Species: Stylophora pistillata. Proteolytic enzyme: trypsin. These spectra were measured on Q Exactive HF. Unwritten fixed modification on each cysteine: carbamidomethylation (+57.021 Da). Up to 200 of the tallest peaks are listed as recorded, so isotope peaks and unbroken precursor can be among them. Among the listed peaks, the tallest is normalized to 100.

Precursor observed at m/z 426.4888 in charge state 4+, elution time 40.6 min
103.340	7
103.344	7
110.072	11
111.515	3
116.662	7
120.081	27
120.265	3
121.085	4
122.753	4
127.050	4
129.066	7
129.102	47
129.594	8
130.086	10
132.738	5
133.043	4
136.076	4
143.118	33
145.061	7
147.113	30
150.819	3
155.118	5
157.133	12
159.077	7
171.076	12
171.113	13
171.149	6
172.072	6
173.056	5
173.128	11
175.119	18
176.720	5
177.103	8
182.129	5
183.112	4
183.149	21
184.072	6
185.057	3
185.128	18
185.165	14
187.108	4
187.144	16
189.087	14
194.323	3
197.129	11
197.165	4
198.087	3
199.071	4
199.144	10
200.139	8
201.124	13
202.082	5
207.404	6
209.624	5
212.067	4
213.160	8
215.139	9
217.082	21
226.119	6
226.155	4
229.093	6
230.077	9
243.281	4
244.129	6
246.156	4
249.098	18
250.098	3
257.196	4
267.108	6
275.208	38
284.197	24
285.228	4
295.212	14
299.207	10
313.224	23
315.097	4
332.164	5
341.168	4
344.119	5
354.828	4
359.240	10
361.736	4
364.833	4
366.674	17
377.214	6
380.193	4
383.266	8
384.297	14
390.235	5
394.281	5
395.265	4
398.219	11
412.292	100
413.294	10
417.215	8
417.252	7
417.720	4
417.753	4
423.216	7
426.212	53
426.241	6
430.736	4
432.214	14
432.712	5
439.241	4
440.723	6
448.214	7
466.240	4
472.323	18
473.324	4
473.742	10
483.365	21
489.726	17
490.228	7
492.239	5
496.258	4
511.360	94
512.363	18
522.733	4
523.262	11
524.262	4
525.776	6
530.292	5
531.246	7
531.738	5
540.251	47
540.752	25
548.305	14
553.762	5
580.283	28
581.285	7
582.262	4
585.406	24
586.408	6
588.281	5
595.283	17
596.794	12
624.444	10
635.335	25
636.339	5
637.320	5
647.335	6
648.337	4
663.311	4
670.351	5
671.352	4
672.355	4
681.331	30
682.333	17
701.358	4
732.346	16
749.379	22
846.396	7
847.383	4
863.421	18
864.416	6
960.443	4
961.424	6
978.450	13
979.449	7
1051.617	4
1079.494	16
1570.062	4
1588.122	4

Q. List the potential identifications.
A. KALVVITDNNSGTDKK, probability 99%

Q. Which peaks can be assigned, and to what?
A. 147.11 is y1 +K, 275.21 is y2 +K, 390.24 is y3 +D, 548.31 is y5 +GT, 635.34 is y6 +S, 749.38 is y7 +N, 863.42 is y8 +N, 432.21 is y8++, 978.45 is y9 +D, 489.73 is y9++, 1079.49 is y10 +T, 540.25 is y10++, 596.79 is y11++ +I, 200.14 is b2 +KA, 313.22 is b3 +L, 412.29 is b4 +V, 511.36 is b5 +V, 624.44 is b6 +I, 129.10 is y1-H2O, 130.09 is y1-NH3, 257.20 is y2-H2O, 129.59 is y2-NH3++, 187.11 is y3-NH3++, 530.29 is y5-H2O, 732.35 is y7-NH3, 846.40 is y8-NH3, 960.44 is y9-H2O, 961.42 is y9-NH3, 531.25 is y10-H2O++, 531.74 is y10-NH3++, 588.28 is y11-NH3++, 637.32 is y12-H2O++, 182.13 is b2-H2O, 183.11 is b2-NH3, 295.21 is b3-H2O, 394.28 is b4-H2O, 395.27 is b4-NH3, 285.23 is a3, 384.30 is a4, 483.37 is a5, 127.05 is int. SG-H2O, 145.06 is int. SG, 157.13 is int. AL-CO, 159.08 is int. GT, 171.15 is int. VV-CO, 184.07 is int. NS-H2O, 185.13 is int. AL, 185.17 is int. LV-CO, 187.14 is int. IT-CO, 189.09 is int. TD-CO, 197.13 is int. IT-H2O, 199.07 is int. TD-H2O, 199.14 is int. VV, 202.08 is int. NS, 213.16 is int. LV, 215.14 is int. IT, 217.08 is int. TD, 229.09 is int. NN, 230.08 is int. DN, 244.13 is int. DK, 284.20 is int. ALV, 344.12 is int. DNN, 383.27 is int. ALVV, 413.29 is b4 isotope, 432.71 is y8++ isotope, 490.23 is y9++ isotope, 512.36 is b5 isotope, 540.75 is y10++ isotope, 636.34 is y6 isotope, 979.45 is y9 isotope

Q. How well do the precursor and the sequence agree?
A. The m/z should be 426.4888 in theory, so the error is 0.0 ppm.

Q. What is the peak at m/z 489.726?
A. m/z: 489.726 | Ion: y9++ | Description: the last 9 residues (DNNSGTDKK), charge 2+

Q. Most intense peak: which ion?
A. The ion b4 gives the peak at m/z 412.292; it corresponds to the first 4 residues (KALV), charge 1+.